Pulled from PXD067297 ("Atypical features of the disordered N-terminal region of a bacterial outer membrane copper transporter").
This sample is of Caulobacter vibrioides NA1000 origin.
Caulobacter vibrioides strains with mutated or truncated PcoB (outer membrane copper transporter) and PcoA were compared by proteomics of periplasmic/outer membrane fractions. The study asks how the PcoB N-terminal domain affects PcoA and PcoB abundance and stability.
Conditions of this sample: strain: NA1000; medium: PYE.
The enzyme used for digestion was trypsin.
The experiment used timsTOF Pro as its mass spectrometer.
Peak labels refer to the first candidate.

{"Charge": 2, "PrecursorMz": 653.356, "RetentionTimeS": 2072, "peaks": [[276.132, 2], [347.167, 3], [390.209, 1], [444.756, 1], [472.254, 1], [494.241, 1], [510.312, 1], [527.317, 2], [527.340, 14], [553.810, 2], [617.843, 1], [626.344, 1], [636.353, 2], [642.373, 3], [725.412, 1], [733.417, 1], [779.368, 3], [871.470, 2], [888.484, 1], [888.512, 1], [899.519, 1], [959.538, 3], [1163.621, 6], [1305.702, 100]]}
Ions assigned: 527.340 is y4 | 642.373 is y5 +D | 888.512 is y7 +FV | 444.756 is y7(2+) | 959.538 is y8 +A | 553.810 is y9(2+) +F | 1163.621 is y10 +G | 617.843 is y11(2+) +A | 347.167 is b4 | 779.368 is b8 | 510.312 is y4-17 | 871.470 is y7-17 | 1305.702 is prec | 276.132 is AGF internal
Peptide call: AAGFAFVDVRPR
Assignment confidence: 99%
Other candidates: none in contention
Modified residues: none; Intensity explained: 92%; Bond coverage: 7 of 11; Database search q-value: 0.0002; Source protein: Outer membrane protein assembly factor BamA (bamA, A0A0H3C9L0); Observed mass: 1304.697 Da; Residues the ladder does not order: F6-V7, V9-R12